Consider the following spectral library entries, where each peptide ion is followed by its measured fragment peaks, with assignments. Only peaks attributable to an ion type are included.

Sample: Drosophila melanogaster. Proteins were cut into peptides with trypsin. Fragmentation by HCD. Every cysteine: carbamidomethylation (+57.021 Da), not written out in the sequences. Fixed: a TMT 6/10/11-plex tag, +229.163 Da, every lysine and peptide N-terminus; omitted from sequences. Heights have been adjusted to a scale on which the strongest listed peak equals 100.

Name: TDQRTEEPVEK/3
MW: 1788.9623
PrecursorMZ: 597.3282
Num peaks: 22
230.171 66 tag ion
331.218 13 b(1)
365.706 10 b(4)++
376.276 35 y(1)
446.246 100 b(2)
480.752 17 b(6)++
505.319 46 y(2)
545.274 24 b(7)++
574.304 9 b(3)
591.328 15 parent-H2O+++
593.800 10 b(8)++
604.388 23 y(3)
663.865 11 y(9)-H2O++
672.871 76 y(9)++
701.441 72 y(4)
707.855 12 b(10)++
713.379 13 b(4)-NH3
814.428 11 b(5)-NH3
830.484 13 y(5)
943.471 15 b(6)-NH3
1060.575 11 y(7)
1072.513 14 b(7)-NH3
ID confidence: confident

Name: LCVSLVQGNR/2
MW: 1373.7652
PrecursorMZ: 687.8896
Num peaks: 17
112.087 16 Imm-R-NH3
158.093 27 y(1)-NH3
175.119 55 y(1)
230.170 100 tag ion
315.260 26 a(1)
343.255 25 b(1)
503.287 32 b(2)
574.360 13 a(3)
602.355 22 b(3)
671.376 14 b(4)-H2O
773.429 22 y(7)
774.477 13 a(5)
784.461 14 b(5)-H2O
802.472 49 b(5)
872.495 16 y(8)
901.540 25 b(6)
1032.527 44 y(9)
ID confidence: confident

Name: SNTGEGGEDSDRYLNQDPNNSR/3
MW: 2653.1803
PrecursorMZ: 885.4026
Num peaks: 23
112.087 5 Imm-R-NH3
136.076 8 Imm-Y
158.093 4 y(1)-NH3
175.119 17 y(1)
212.103 4 int PN
230.170 21 tag ion
317.202 5 b(1)
359.168 4 y(3)-NH3
431.246 4 b(2)
570.264 10 y(5)-NH3
587.291 100 y(5)
688.838 7 y(11)++
717.819 4 b(12)++
718.359 9 b(5)
789.868 9 y(13)++
912.917 5 b(15)++
944.420 4 y(8)
961.447 5 b(8)
1025.944 5 b(17)-NH3++
1034.459 30 b(17)++
1076.472 10 b(9)
1220.570 4 y(10)
1278.533 5 b(11)
ID confidence: confident

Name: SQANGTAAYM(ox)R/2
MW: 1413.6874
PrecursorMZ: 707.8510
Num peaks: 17
112.087 13 Imm-R-NH3
136.076 65 Imm-Y
158.093 19 y(1)-NH3
175.119 70 y(1)
230.171 100 tag ion
289.208 16 a(1)
317.203 21 b(1)
445.262 26 b(2)
516.299 13 b(3)
630.341 12 b(4)
687.366 12 b(5)
699.343 10 parent-NH3++
728.344 11 y(6)
788.413 12 b(6)
899.405 11 y(8)
970.441 19 y(9)
1098.504 13 y(10)
ID confidence: confident

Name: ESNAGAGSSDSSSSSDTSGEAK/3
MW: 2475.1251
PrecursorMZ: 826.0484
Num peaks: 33
145.061 19 int GS
157.061 34 int SS-H2O
175.072 23 int SS
185.056 20 int SD-H2O
187.072 16 int GE
203.067 33 int SD
217.082 28 int DT
230.170 85 tag ion
272.088 31 int SSD-H2O
290.099 21 int SSD
359.213 20 b(1)
376.276 78 y(1)
447.314 100 y(2)
560.290 17 b(3)
576.357 41 y(3)
631.327 19 b(4)
633.379 99 y(4)
671.321 67 b(5)-NH3
688.349 43 b(5)
720.409 86 y(5)
742.358 61 b(6)-NH3
759.385 37 b(6)
799.381 64 b(7)-NH3
816.408 24 b(7)
821.458 54 y(6)
886.413 38 b(8)-NH3
903.439 21 b(8)
936.486 39 y(7)
973.447 17 b(9)-NH3
1023.520 32 y(8)
1088.468 43 b(10)-NH3
1105.499 20 b(10)
1110.551 25 y(9)
ID confidence: confident